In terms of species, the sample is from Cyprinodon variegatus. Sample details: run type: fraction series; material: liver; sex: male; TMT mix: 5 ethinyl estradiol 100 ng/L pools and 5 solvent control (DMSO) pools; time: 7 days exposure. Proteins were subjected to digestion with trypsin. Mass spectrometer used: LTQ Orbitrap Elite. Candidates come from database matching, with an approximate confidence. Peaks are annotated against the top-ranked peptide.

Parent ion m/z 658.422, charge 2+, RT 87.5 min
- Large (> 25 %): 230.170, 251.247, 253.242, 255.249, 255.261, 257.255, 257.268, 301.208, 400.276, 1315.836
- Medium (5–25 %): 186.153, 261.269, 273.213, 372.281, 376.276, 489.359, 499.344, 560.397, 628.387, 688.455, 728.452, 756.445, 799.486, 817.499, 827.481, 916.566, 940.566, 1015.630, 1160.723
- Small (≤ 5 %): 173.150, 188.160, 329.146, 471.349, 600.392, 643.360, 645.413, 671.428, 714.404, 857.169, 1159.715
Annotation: 376.276: y1 +K[TMT6plex]; 489.359: y2 +I; 560.397: y3 +A; 688.455: y4 +Q; 817.499: y5 +E; 916.566: y6 +V; 1015.630: y7 +V; 301.208: b1 +[TMT6plex]-A; 400.276: b2 +V; 499.344: b3 +V; 628.387: b4 +E; 756.445: b5 +Q; 827.481: b6 +A; 940.566: b7 +I; 671.428: y4-NH3; 799.486: y5-H2O; 273.213: a1; 372.281: a2; 471.349: a3; 600.392: a4; 728.452: a5; 1315.836: prec; 329.146: EQA internal; 230.170: cleaved tag
Leading candidate: [TMT6plex]-AVVEQAIK[TMT6plex]
Estimated confidence: 0.99
Lower-ranked matches: none in contention
Modified residues: a TMT 6/10/11-plex tag on the N-terminus and a TMT 6/10/11-plex tag on K8
Calculated monoisotopic mass: 1314.8277 Da
Share of listed intensity explained: 47%
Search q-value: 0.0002
Residues whose order the peaks leave open: none